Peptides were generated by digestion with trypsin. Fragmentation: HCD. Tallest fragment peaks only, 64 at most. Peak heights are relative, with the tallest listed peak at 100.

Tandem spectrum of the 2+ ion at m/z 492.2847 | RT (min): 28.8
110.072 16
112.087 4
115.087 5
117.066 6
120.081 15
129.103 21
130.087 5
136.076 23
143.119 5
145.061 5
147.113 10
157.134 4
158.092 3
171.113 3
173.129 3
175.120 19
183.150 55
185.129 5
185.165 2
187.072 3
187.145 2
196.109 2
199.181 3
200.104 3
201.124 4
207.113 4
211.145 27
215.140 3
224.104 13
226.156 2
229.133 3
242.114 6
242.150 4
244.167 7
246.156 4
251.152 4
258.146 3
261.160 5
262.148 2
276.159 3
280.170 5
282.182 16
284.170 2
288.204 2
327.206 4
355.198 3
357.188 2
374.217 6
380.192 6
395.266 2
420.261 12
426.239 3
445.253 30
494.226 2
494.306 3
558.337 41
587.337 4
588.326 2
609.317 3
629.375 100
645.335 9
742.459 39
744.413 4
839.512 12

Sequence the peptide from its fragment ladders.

The uncharged mass of the precursor at m/z 492.2847 (2+) is 982.555 Da.

We read the y series from the C-terminus, starting from water plus a proton (19.018):
y1 175.120: +156.102 = R
y2 246.156: +71.036 = A
y3 374.217: +128.061 = Q
y4 445.253: +71.036 = A
y5 558.337: +113.084 = L/I
y6 629.375: +71.038 = A
y7 742.459: +113.084 = L/I
y8 839.512: +97.053 = P
From: last y ion; to: whole peptide (MH+); difference: 144.05 = a gap (could be G + S, in either order)

b ions, from the N-terminus, starting at a proton (1.007):
b2 145.061: +144.054 = a gap (could be G + S, in either order)
b3 242.114: +97.053 = P
b4 355.198: +113.084 = L/I
b5 426.239: +71.041 = A

From these steps alone: <gap 144.054>PLALAQAR. Mass does not tell L from I, so L stands for either.

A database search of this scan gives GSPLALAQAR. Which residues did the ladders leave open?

- GS: calculated 144.053, observed 144.054
Total: 982.556 Da calculated, 982.555 Da from the precursor.

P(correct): 99%
Peak assignments:
175.120: y1
246.156: y2
374.217: y3
445.253: y4
558.337: y5
629.375: y6
742.459: y7
839.512: y8
420.261: y8++
145.061: b2
242.114: b3
355.198: b4
426.239: b5
158.092: y1-NH3
229.133: y2-NH3
357.188: y3-NH3
224.104: b3-H2O
117.066: a2
327.206: a4
157.134: internal-LA-CO
183.150: internal-PL-CO
185.129: internal-LA
200.104: internal-AQ
211.145: internal-PL
282.182: internal-PLA
395.266: internal-PLAL
112.087: Imm-R-NH3